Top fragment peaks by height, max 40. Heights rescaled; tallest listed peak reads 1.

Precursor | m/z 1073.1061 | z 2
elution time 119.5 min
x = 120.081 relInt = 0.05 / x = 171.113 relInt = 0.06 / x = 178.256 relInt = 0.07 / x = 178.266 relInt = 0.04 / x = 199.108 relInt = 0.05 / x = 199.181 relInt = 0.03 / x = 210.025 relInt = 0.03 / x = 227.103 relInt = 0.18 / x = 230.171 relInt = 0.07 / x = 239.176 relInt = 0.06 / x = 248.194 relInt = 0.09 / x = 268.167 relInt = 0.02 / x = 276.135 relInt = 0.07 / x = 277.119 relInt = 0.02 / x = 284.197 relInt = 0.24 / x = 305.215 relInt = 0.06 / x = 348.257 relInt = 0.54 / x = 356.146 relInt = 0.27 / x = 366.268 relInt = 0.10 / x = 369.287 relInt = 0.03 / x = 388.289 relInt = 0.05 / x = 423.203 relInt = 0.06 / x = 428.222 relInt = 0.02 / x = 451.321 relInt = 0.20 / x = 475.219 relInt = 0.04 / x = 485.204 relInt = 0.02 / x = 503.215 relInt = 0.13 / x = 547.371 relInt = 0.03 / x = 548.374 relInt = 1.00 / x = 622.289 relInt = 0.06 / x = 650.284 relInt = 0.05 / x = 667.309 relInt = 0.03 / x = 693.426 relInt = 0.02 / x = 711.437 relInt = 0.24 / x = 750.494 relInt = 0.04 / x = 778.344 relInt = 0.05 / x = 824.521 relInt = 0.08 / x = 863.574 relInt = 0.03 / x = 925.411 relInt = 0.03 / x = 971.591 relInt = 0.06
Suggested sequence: LGLIPEEFFQFLYPK(tmtpro)
P(correct): 0.99
Alternative assignments: -
Calculated mass: 2144.1883 Da | Precursor mass error: +4.4 ppm | Share of listed intensity explained: 67% | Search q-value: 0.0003 | Source protein: ATP synthase peripheral stalk subunit b, mitochondrial (Atp5pb, Q9CQQ7) | Location: 56-70 | Taxon: Mus musculus
Assignments: 120.081 is immonium F | 171.113 is b2 | 199.108 is int. PE-28 | 227.103 is int. PE | 276.135 is int. FQ | 277.119 is int. EF | 284.197 is b3 | 305.215 is whole tag | 356.146 is int. PEE | 423.203 is int. FFQ | 451.321 is y1 | 503.215 is int. PEEF | 548.374 is y2 | 650.284 is int. PEEFF | 693.426 is y3-18 | 711.437 is y3 | 778.344 is int. PEEFFQ | 824.521 is y4 | 971.591 is y5

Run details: Sample origin: Mus musculus. Experimental condition: material: heart. Peptides were generated by digestion with trypsin. Mass spectrometer Orbitrap Fusion Lumos, fragmentation HCD.